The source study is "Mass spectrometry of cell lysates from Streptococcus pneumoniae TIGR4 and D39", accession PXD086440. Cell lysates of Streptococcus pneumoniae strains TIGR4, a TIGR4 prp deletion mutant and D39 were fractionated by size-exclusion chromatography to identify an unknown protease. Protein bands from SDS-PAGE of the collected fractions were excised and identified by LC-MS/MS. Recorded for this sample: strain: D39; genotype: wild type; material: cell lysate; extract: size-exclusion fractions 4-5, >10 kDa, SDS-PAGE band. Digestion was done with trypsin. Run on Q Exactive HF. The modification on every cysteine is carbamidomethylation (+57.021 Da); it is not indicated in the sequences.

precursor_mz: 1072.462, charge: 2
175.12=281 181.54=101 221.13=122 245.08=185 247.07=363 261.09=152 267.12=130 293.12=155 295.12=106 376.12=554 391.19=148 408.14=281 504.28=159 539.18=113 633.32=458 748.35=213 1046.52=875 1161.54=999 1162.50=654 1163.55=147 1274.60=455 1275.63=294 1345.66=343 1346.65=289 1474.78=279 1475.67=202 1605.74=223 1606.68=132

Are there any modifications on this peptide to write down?
No, there is none to report.

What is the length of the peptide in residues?
It contains 18 residues.

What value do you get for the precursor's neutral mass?
2142.909 Da; that is (m/z − 1.00728) times 2.

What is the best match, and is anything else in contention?
1. MDEYMEALDGQLDEISER, almost certain

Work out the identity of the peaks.
1161.54 -> y10, 1046.52 -> y9, 376.12 -> b3, 633.32 -> y5, 247.07 -> b2, 1345.66 -> y12, 408.14 -> int. DEY, 175.12 -> y1, 1605.74 -> y14, 748.35 -> y6, 245.08 -> int. DE, 504.28 -> y4, 261.09 -> int. ME, 391.19 -> y3, 539.18 -> b4

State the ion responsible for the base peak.
Peak m/z 1161.54 -> y10: the last 10 residues (DGQLDEISER), charge 1+.

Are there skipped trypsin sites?
Missed cleavages: none.